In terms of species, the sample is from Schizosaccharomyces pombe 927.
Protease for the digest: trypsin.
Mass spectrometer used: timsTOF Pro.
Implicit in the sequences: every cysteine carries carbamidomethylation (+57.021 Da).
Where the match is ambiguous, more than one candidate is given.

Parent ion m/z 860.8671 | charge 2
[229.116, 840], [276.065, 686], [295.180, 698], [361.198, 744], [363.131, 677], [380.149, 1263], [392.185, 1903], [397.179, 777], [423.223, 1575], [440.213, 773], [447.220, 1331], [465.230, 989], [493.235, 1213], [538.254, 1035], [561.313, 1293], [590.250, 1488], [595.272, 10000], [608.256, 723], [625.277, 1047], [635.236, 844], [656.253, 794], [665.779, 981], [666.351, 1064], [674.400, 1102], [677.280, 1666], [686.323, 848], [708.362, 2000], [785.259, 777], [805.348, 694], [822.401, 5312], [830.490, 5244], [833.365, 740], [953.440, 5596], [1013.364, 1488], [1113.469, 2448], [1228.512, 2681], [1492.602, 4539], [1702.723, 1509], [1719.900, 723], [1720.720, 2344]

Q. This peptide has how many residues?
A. A total of 14 residues.

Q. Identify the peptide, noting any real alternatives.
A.
- IDYTDCMNIGDEFK [confident, 99%]

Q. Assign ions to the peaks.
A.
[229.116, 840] b2+, [276.065, 686] DC internal, [295.180, 698] none, [361.198, 744] none, [363.131, 677] none, [380.149, 1263] none, [392.185, 1903] b3+, [397.179, 777] none, [423.223, 1575] y3+, [440.213, 773] none, [447.220, 1331] none, [465.230, 989] none, [493.235, 1213] b4+, [538.254, 1035] y4+, [561.313, 1293] none, [590.250, 1488] b5-H2O+, [595.272, 10000] y5+, [608.256, 723] b5+, [625.277, 1047] none, [635.236, 844] none, [656.253, 794] none, [665.779, 981] none, [666.351, 1064] none, [674.400, 1102] none, [677.280, 1666] none, [686.323, 848] none, [708.362, 2000] y6+, [785.259, 777] none, [805.348, 694] none, [822.401, 5312] y7+, [830.490, 5244] none, [833.365, 740] none, [953.440, 5596] y8+, [1013.364, 1488] b8+, [1113.469, 2448] y9+, [1228.512, 2681] y10+, [1492.602, 4539] y12+, [1702.723, 1509] none, [1719.900, 723] none, [1720.720, 2344] precursor+